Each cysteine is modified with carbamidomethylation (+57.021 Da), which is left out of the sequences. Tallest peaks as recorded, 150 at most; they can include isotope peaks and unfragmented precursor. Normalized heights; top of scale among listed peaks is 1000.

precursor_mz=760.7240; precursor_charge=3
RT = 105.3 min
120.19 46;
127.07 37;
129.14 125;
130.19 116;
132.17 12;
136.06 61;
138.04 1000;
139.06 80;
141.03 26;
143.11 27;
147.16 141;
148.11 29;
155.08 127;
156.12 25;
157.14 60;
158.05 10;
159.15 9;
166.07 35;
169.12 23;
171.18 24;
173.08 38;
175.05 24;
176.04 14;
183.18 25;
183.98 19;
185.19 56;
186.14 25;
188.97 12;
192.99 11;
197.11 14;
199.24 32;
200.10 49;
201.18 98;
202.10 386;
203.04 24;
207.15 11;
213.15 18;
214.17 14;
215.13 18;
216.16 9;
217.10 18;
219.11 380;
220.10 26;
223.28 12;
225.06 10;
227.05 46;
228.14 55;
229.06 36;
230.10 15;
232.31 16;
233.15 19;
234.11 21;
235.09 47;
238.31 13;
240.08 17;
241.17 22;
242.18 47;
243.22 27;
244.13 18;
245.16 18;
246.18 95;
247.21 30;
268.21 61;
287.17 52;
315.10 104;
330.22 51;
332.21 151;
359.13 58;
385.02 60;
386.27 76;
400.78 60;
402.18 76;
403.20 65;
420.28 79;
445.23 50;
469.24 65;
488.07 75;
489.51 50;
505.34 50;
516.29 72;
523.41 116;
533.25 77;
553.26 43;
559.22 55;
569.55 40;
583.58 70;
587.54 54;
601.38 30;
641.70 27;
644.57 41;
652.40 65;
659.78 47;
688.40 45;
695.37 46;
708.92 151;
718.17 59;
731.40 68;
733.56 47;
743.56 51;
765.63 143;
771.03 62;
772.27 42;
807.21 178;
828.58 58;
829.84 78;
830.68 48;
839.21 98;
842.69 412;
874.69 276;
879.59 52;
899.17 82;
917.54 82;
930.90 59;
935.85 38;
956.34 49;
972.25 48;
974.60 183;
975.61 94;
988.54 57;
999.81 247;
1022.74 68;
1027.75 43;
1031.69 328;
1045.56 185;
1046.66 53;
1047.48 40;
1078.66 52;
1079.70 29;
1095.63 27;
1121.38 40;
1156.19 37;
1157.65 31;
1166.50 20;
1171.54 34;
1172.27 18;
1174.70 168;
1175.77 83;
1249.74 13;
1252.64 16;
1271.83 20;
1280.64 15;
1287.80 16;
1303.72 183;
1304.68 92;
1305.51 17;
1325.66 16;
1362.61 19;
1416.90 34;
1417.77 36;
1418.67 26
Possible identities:
1. AM(+15.99)SNIAM(+15.99)LLEEAGSSLRDIVK 0.99
Mods: oxidation on M2 and oxidation on M7
Chemical formula: C95H166N26O34S2
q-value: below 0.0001
Order not shown by the fragments: A1-M2, S3-N4, L16-I19
Peaks accounted for:
- y1-H2O, 129.14
- y1, 147.16
- b2-H2O, 201.18
- b2, 219.11
- y2, 246.18
- b4-H2O, 402.18
- b4, 420.28
- b5-NH3, 516.29
- y10²⁺, 523.41
- b5, 533.25
- y12²⁺, 652.40
- y13²⁺, 708.92
- y6, 743.56
- y14²⁺, 765.63
- y15²⁺, 839.21
- y16²⁺, 874.69
- y8, 917.54
- y9, 974.60
- y9 13C, 975.61
- y19²⁺, 1031.69
- y10, 1045.56
- y10 13C, 1046.66
- y11, 1174.70
- y11 13C, 1175.77
- y12, 1303.72
- y12 13C, 1304.68
- y13, 1416.90
- y13 13C, 1417.77

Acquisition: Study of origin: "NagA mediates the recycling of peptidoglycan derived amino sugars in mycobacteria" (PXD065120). Biological source: Mycolicibacterium smegmatis. Sample conditions: material: whole cells; medium: Middlebrook 7H9; time: mid-exponential phase (OD600 0.8); genotype: wild type. The digestion used trypsin. For these measurements the instrument was Orbitrap Fusion. MS2 resolution: low (0.5 m/z tolerance).